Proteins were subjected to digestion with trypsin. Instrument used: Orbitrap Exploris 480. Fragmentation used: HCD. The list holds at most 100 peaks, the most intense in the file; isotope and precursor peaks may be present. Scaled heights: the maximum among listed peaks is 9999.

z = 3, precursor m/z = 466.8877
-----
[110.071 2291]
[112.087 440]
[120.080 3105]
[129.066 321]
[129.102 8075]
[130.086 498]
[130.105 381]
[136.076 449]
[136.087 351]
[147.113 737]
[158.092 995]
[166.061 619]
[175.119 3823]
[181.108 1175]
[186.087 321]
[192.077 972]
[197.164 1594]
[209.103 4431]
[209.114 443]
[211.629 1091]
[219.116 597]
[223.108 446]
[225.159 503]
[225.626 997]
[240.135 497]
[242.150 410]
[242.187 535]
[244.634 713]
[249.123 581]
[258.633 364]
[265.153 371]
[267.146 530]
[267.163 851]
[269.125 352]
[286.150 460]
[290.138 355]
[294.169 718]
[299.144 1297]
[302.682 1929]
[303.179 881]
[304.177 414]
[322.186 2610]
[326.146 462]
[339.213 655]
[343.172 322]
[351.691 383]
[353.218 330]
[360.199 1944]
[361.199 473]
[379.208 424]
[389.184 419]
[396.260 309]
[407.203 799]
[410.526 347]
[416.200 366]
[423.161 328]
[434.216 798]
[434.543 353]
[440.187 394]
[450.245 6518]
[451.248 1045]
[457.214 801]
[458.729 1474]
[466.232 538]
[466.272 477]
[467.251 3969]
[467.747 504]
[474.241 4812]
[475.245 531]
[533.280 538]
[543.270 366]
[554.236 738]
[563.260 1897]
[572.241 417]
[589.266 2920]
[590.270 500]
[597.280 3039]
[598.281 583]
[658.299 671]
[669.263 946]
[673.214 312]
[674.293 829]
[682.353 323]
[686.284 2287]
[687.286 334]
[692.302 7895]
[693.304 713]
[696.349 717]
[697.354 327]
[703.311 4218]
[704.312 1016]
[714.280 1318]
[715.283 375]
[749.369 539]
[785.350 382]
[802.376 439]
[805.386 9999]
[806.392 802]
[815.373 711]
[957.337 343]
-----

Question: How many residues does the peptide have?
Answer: It has 12 residues.

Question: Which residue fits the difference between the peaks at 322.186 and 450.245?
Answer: The observed gap, 128.059, agrees with the residue mass of glutamine (Q), 128.059.

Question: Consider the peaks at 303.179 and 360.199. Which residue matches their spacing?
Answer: A gap of 57.020 fits glycine (G), residue mass 57.021.

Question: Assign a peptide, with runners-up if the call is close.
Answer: AHIQM[Oxidation]VNDNGQR
Reliability: 99%

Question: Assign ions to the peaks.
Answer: 110.071: Imm-H; 112.087: Imm-R-NH3; 158.092: y1-NH3; 175.119: y1; 181.108: a2; 186.087: int. GQ; 209.103: b2; 225.626: b4++; 242.150: int. IQ; 286.150: y2-NH3; 290.138: b5-H2O++; 299.144: b5++; 303.179: y2; 304.177: b3-H2O; 322.186: b3; 343.172: y3-NH3; 360.199: y3; 361.199: y3 isotope; 379.208: int. HIQ; 389.184: int. IQM[Oxidation]; 450.245: b4; 451.248: b4 isotope; 457.214: y4-NH3; 474.241: y4; 475.245: y4 isotope; 533.280: b5-CH4SO; 572.241: y5-NH3; 589.266: y5; 590.270: y5 isotope; 597.280: b5; 598.281: b5 isotope; 686.284: y6-NH3; 687.286: y6-NH3 isotope; 696.349: b6; 697.354: b6 isotope; 703.311: y6; 704.312: y6 isotope; 785.350: y7-NH3; 802.376: y7

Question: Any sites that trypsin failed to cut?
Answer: Missed sites: 0.

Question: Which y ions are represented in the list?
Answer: y1, y2, y3, y4, y5, y6 and y7.